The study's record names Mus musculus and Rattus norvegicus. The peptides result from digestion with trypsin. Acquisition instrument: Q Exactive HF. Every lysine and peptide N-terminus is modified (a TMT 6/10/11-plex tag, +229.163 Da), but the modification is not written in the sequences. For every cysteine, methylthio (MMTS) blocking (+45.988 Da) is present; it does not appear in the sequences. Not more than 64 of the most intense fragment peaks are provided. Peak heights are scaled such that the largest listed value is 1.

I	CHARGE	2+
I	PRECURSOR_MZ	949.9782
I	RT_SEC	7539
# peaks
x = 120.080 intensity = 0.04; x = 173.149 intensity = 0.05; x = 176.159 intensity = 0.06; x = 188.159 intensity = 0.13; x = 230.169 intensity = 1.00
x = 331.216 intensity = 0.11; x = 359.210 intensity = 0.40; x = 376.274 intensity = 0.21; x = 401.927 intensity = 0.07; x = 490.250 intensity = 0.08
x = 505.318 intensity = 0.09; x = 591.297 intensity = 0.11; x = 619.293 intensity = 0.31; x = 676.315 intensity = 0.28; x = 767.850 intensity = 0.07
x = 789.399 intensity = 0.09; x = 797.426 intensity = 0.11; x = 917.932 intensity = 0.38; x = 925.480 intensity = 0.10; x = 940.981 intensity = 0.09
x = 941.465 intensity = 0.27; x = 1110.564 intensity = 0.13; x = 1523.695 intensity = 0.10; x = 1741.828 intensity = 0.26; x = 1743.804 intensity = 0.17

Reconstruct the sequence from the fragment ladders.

For the precursor at m/z 949.9782 in charge state 2+, the neutral mass is 1897.942 Da.

Stepping through the y ions from the C-terminus, beginning from water plus a proton (19.018):
y1 376.274: +357.256 = K(+229.16)
y2 505.318: +129.044 = E
y4 797.426: +292.108 = perhaps E + Y (order unknown)
y5 925.480: +128.054 = Q
y7 1110.564: +185.084 = perhaps A + N, or G + Q (order unknown)
Mass difference, last y ion to MH+: 788.39 = an open gap

The b-ion series, read from the N-terminus, with a start of 1.007 (one proton):
b1 359.210: +358.203 = E with the terminal +229.16
b2 490.250: +131.040 = M
b3 619.293: +129.043 = E
b4 676.315: +57.022 = G
b5 789.399: +113.084 = L/I
b ion 1523.695: +734.296 = an open gap
What remains between the final b ion and the whole peptide (MH+, less water)? 357.24 = K(+229.16)

Result: EMEGL{185.084}Q{292.108}EK, incomplete where a mass is shown. L = Leu or Ile.

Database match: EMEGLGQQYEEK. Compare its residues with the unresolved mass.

185.084 = GQ (calculated 185.080)
292.108 = YE (calculated 292.106)
The whole peptide comes to 1897.950 Da, against 1897.942 measured.

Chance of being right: 99%
Peak labels: 230.17 cleaved tag, 331.22 a1, 359.21 b1, 376.27 y1, 490.25 b2, 505.32 y2, 591.30 a3, 619.29 b3, 676.32 b4, 789.40 b5, 797.43 y4, 925.48 y5, 940.98 p-18^2, 941.47 p-17^2, 1110.56 y7, 1523.70 b11